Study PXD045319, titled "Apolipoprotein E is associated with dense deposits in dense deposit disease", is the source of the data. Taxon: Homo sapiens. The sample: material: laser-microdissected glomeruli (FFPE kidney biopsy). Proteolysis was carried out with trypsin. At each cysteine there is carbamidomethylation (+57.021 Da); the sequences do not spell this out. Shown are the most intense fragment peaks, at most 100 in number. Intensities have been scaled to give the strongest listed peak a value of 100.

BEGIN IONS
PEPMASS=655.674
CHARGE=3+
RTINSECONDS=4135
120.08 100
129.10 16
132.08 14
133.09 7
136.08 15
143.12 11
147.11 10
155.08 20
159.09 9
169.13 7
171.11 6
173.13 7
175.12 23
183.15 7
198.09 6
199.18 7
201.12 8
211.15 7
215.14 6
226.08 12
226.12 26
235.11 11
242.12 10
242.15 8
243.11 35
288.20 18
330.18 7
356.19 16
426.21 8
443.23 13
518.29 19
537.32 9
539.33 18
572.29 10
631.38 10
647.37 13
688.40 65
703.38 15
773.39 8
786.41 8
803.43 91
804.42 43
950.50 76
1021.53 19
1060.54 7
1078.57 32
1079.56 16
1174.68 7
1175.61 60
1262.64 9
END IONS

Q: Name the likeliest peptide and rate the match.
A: NQISFISPGAFN(+0.98)GLTELR (confidence 0.99)

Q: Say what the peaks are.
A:
| m/z | ion |
|---|---|
| 120.08 | immonium F |
| 143.12 | int GL-CO |
| 155.08 | int PG |
| 171.11 | int GL |
| 173.13 | int IS-CO |
| 175.12 | y1 |
| 201.12 | int IS |
| 215.14 | int LT |
| 226.08 | b2-NH3 |
| 226.12 | int PGA |
| 235.11 | int SF |
| 242.12 | int SPG |
| 242.15 | int QI |
| 243.11 | b2 |
| 288.20 | y2 |
| 356.19 | b3 |
| 443.23 | b4 |
| 518.29 | y4 |
| 572.29 | b5-H2O |
| 631.38 | y5 |
| 688.40 | y6 |
| 703.38 | b6 |
| 773.39 | b7-NH3 |
| 786.41 | y7-NH3 |
| 803.43 | y7 |
| 950.50 | y8 |
| 1021.53 | y9 |
| 1060.54 | y10-H2O |
| 1078.57 | y10 |
| 1175.61 | y11 |
| 1262.64 | y12 |

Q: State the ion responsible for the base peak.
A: m/z 120.08 represents immonium F, namely the immonium ion of phenylalanine.

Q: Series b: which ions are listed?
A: b2, b3, b4 and b6.

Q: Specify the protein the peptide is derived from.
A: Leucine-rich repeat-containing protein 15 (LRRC15, Q8TF66), residues 327 to 344.

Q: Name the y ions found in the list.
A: y1, y2, y4, y5, y6, y7, y8, y9, y10, y11 and y12.